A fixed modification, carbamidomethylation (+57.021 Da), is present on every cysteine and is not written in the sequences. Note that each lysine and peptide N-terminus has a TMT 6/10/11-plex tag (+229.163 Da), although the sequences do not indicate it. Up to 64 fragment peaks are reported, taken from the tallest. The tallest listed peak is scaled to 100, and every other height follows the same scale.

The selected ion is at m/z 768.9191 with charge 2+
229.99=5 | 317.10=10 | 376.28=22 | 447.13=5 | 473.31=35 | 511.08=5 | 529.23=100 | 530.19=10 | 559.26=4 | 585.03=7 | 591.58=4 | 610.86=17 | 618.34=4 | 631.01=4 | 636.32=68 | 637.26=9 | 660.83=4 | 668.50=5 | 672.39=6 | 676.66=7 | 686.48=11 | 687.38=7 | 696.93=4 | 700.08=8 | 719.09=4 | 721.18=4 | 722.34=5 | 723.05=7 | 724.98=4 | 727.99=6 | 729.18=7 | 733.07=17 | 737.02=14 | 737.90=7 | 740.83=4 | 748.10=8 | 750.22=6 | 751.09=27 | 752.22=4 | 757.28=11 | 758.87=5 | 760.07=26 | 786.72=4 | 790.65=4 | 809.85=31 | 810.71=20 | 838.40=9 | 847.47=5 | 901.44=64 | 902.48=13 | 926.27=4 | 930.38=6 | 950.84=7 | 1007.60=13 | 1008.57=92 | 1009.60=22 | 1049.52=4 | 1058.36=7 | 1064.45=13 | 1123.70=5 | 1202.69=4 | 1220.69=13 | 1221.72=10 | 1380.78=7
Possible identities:
- SPN[+0.9840]GISDYPK: 0.98
Modified residues: deamidation on N3 | Molecular formula: C63[13C]8H111N13[15N]2O22 | Monoisotopic mass: 1535.8237 Da | Precursor error: -0.0 ppm | Protein match: Sentrin-specific protease 2 (SENP2, Q9HC62) | Species: Homo sapiens | Residues whose order the peaks leave open: P2-N3, G4-I5, S6-D7
Peak labels: 376.28 is y1, 473.31 is y2, 636.32 is y3, 838.40 is y5, 1008.57 is y7, 1220.69 is y9, 610.86 is y9++, 317.10 is b1, 529.23 is b3, 901.44 is b7, 1064.45 is b8, 618.34 is y3-H2O, 1202.69 is y9-H2O, 760.07 is p-H2O++, 530.19 is b3 13C, 637.26 is y3 13C, 902.48 is b7 13C, 1009.60 is y7 13C, 1221.72 is y9 13C

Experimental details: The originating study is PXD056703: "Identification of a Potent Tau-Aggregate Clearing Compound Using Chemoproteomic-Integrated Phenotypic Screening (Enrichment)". The sample originates from Homo sapiens. Chemoproteomic target identification for a tau-aggregate clearing compound: SH-SY5Y cells were treated with photoaffinity/alkyne probe compounds with or without excess competitor compound, and probe-labelled proteins were enriched and quantified by TMT multiplexing. The study aims to find the protein targets (e.g. ER thioredoxin-domain proteins) that mediate tau aggregate clearance. Live SH-SY5Y cells treated with probe (5 µM) ± competitor (25 µM) 30 min; lysis, CuAAC click to biotin-azide, MeOH/CHCl3 precipitation, reduction/alkylation, streptavidin enrichment, on-bead trypsin digestion, TMT labelling, fractionation; Orbitrap Fusion Lumos. Sample conditions: strain: SH-SY5Y; material: cell lysate; extract: streptavidin enrichment of probe-labelled proteins. Proteins were proteolysed with trypsin. Spectra from Orbitrap Fusion Lumos, fragmentation method CID. Fragment masses are of low resolution, good to about 0.5 m/z.